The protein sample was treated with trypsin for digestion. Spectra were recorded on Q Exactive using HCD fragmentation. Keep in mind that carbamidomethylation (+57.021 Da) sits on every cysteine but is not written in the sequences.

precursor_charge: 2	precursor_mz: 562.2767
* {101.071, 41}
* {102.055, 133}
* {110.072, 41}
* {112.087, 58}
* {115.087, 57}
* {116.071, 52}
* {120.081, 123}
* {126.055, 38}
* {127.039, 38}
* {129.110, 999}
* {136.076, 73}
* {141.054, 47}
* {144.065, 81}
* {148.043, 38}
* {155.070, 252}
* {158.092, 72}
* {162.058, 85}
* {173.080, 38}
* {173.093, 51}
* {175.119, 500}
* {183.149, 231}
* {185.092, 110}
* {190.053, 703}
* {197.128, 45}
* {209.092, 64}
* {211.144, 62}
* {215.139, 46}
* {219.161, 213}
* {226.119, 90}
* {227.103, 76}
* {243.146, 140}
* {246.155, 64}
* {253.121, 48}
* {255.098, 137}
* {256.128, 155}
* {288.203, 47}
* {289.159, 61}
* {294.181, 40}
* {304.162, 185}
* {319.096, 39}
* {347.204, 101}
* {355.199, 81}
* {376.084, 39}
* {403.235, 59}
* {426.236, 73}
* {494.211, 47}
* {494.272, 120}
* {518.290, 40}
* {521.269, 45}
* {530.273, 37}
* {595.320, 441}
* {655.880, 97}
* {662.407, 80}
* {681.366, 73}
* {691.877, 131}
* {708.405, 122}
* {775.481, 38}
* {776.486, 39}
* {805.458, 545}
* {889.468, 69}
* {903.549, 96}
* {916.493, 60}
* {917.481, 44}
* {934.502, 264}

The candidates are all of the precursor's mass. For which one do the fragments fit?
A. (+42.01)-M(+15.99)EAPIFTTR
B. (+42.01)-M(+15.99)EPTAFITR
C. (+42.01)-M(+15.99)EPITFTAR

It's C: (+42.01)-M(+15.99)EPITFTAR. b and y ions matched to peaks: 6 for A, 7 for B and 11 for C.

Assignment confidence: 99%
Peak annotations: 102.06 [Imm-E] | 112.09 [Imm-R-NH3] | 120.08 [Imm-F] | 158.09 [y(1)-NH3] | 162.06 [a(1)] | 173.09 [internal TA] | 175.12 [y(1)] | 183.15 [internal PI-CO] | 190.05 [b(1)] | 197.13 [internal IT-H2O] | 209.09 [internal EP-H2O] | 211.14 [internal PI] | 215.14 [internal IT] | 227.10 [internal EP] | 246.16 [y(2)] | 255.10 [b(2)-CH4SO] | 289.16 [y(5)-H2O 2+] | 319.10 [b(2)] | 347.20 [y(3)] | 403.24 [y(7) 2+] | 494.27 [y(4)] | 595.32 [y(5)] | 708.41 [y(6)] | 805.46 [y(7)] | 916.49 [y(8)-H2O] | 917.48 [y(8)-NH3] | 934.50 [y(8)]